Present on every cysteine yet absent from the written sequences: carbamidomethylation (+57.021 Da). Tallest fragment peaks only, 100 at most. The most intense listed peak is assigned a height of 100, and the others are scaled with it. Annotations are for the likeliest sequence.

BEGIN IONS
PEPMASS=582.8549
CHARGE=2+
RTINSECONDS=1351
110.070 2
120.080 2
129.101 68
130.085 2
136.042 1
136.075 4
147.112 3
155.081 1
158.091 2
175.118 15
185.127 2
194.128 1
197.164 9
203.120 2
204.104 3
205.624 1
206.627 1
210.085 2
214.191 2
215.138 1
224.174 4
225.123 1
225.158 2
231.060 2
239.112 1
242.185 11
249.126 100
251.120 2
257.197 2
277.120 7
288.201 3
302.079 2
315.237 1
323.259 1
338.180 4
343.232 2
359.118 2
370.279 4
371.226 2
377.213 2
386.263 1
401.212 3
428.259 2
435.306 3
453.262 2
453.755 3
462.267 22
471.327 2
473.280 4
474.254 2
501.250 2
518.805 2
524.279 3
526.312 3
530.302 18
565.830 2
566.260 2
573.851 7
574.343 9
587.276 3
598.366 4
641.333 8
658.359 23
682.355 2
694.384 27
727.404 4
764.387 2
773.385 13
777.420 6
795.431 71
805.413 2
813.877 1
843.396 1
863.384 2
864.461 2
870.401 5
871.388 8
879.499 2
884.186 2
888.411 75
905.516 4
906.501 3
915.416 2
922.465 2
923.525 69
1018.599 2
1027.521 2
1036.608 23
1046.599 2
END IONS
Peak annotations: 120.080 imm F | 158.091 y1-NH3 | 175.118 y1 | 214.191 a2 | 215.138 internal TI | 224.174 b2-H2O | 225.158 b2-NH3 | 242.185 b2 | 343.232 internal IKT | 370.279 b3 | 377.213 y3 | 453.262 y8-H2O++ | 453.755 y8-NH3++ | 462.267 y8++ | 471.327 b4 | 518.805 y9++ | 524.279 y4 | 573.851 precursor-H2O++ | 574.343 precursor-NH3++ | 694.384 y6 | 777.420 y7-H2O | 795.431 y7 | 905.516 y8-H2O | 906.501 y8-NH3 | 923.525 y8 | 1018.599 y9-H2O | 1036.608 y9
Peptide: KIKTIGFTTR [very strong, 99%]
Modifications: none
Chemical formula: C53H93N15O14
Precursor error: -6.3 ppm
Bonds covered: 7 of 9
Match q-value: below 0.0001
From protein: UspA domain protein (Fjoh_2708, A5FGE1)
Residues: 154-163
Species: Flavobacterium johnsoniae

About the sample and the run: In terms of species, the sample is from Flavobacterium johnsoniae UW101. Sample details: strain: UW101; material: soluble fraction; extract: SDS-PAGE gel bands, trypsin digest. Protein digestion was performed with trypsin. Data were collected on Orbitrap Fusion Lumos.